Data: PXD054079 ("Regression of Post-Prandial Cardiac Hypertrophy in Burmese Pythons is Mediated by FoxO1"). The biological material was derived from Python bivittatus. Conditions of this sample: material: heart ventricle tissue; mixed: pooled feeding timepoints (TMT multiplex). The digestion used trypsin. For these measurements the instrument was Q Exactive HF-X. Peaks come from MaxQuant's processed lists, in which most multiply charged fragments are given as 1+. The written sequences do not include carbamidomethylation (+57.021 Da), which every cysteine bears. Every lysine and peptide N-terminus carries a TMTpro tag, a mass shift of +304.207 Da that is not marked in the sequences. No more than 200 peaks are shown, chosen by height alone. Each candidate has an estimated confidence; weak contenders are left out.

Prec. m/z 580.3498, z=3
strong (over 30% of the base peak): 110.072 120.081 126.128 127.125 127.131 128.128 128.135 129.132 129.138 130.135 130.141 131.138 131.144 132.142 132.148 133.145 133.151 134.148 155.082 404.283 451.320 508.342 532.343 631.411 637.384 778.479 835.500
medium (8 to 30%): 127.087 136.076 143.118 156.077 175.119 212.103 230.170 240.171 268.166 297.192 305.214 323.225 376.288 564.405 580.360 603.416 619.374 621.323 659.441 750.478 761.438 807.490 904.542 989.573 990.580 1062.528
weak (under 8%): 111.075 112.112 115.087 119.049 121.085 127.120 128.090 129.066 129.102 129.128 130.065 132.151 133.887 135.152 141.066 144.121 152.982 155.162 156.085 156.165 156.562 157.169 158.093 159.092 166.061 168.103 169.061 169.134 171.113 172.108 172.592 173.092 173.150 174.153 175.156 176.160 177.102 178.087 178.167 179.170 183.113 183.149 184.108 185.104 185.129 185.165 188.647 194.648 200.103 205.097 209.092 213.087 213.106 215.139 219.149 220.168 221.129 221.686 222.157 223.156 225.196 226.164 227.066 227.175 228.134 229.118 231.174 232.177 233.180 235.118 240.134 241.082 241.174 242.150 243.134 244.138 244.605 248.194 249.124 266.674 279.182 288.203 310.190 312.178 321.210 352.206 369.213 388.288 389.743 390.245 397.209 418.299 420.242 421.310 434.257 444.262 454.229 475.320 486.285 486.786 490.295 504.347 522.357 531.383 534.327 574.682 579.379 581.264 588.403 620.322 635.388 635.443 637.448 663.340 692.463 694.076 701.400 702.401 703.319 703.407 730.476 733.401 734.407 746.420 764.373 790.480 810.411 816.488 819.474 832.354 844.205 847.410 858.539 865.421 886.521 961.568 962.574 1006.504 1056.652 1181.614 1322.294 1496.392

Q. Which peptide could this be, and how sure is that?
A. VQVFGPGIEGK
Conf.: high

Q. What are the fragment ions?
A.
  451.32 y1
  226.16 y1(2+)
  508.34 y2
  637.38 y3
  807.49 y5
  904.54 y6
  961.57 y7
  404.28 b1
  532.34 b2
  631.41 b3
  778.48 b4
  835.50 b5
  989.57 b7
  619.37 y3-18
  310.19 y3-18(2+)
  444.26 y6-17(2+)
  376.29 a1
  504.35 a2
  603.42 a3
  127.09 internal-GP-28
  143.12 internal-GI-28
  155.08 internal-GP
  171.11 internal-GI
  177.10 internal-FG-28
  205.10 internal-FG
  212.10 internal-GPG
  215.14 internal-IE-28
  228.13 internal-QV
  243.13 internal-IE
  268.17 internal-PGI
  397.21 internal-PGIE
  454.23 internal-PGIEG
  120.08 Imm-F
  305.21 intact tag
  126.13 tag reporter
  127.12 tag reporter
  127.13 tag reporter
  127.13 tag reporter
  128.13 tag reporter
  128.14 tag reporter
  129.13 tag reporter
  129.13 tag reporter
  129.14 tag reporter
  130.14 tag reporter
  130.14 tag reporter
  131.14 tag reporter
  131.14 tag reporter
  132.14 tag reporter
  132.15 tag reporter
  132.15 tag reporter
  133.15 tag reporter
  133.15 tag reporter
  134.15 tag reporter
  135.15 tag reporter
  121.09 Imm-F+i
  144.12 internal-GI-28+i
  156.09 internal-GP+i
  213.11 internal-GPG+i
  244.14 internal-IE+i

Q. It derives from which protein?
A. Filamin-B isoform X1 (FLNB, A0A9F2NB81), residues 1231 to 1241.

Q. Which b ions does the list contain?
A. b1, b2, b3, b4, b5 and b7.